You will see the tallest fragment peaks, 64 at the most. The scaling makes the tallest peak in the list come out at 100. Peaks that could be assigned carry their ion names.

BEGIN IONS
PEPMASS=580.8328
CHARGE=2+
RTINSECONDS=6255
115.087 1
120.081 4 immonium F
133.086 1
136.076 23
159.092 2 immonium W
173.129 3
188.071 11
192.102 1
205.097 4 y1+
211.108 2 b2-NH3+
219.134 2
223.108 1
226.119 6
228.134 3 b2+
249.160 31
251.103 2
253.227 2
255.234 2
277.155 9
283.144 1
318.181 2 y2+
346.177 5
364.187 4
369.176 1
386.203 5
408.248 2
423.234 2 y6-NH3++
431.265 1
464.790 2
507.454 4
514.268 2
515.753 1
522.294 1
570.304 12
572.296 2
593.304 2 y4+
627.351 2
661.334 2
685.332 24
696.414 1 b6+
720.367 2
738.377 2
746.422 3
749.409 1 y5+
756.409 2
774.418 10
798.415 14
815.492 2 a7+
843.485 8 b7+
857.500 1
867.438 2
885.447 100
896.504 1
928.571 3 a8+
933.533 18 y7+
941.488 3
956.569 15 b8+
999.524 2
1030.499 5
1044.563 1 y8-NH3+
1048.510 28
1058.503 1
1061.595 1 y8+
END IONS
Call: VQALRQFLW
Reliability: high
Not ruled out: none close
Modified residues: none
Molecular formula: C56H85N15O12
Calculated monoisotopic mass: 1159.6502 Da
Error: +0.7 ppm
Bonds covered: 7 of 8
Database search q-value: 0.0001
Order taken from the database: A3-L4
Probable co-eluting peptide: IYSIDFTRF (2+, m/z 581.30): 277.16: b2+, 364.19: b3+, 570.30: y4+, 685.33: y5+, 798.42: y6+, 885.45: y7+, 1048.51: y8+

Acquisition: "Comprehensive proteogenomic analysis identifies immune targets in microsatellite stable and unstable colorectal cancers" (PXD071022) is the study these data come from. The sample was sourced from Homo sapiens. The sample: material: primary tumor tissue (colon); clinical group: colorectal adenocarcinoma; extract: HLA class I peptides (W6/32 immunoprecipitation). Peptides analyzed as is, no protease digest. Spectrometer: Orbitrap Ascend.